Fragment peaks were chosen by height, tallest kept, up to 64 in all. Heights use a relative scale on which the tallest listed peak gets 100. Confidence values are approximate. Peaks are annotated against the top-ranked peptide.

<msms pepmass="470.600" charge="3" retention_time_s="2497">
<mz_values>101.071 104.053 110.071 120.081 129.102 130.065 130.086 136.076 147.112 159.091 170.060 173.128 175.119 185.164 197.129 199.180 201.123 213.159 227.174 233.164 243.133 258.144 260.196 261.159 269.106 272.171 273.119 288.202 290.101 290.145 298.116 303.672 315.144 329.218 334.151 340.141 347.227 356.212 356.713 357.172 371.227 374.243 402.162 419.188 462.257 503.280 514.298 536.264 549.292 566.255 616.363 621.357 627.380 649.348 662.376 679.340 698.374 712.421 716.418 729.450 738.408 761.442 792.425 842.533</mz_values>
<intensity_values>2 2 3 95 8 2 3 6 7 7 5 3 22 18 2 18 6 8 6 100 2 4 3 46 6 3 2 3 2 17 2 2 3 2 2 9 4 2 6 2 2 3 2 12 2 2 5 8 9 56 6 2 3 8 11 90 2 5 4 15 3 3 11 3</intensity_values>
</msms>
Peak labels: 104.05 -> imm M, 110.07 -> imm H, 129.10 -> y1-18, 130.09 -> y1-17, 147.11 -> y1, 260.20 -> y2, 269.11 -> b2, 329.22 -> y3-18, 340.14 -> b3, 347.23 -> y3, 419.19 -> b4-18, 462.26 -> y4, 536.26 -> b5, 549.29 -> y5, 621.36 -> a6, 649.35 -> b6, 662.38 -> y6, 761.44 -> y7
Peptide call: MHAPVLVLSDSLK (confidence 90%)
PTMs: none
Calculated mass: 1408.7748 Da
Explained intensity: 14%
Bond coverage: 10 of 12
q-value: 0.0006
Residues whose order the peaks leave open: M1-H2, P4-V5
Further peaks fit a co-eluting peptide: FLIFEDR/2 at m/z 470.25, with 175.12 -> y1, 261.16 -> b2, 290.15 -> y2, 374.24 -> b3, 566.26 -> y4, 679.34 -> y5, 792.43 -> y6

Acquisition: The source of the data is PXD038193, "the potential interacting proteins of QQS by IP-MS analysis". Source species: Arabidopsis thaliana. Conditions of this sample: material: anthers; time: flower stage 12-15; genotype: QQS overexpression (35S:QQS-Flag); extract: anti-FLAG immunoprecipitation. The digestion used trypsin. The measurements used LTQ as the mass spectrometer and HCD for fragmentation.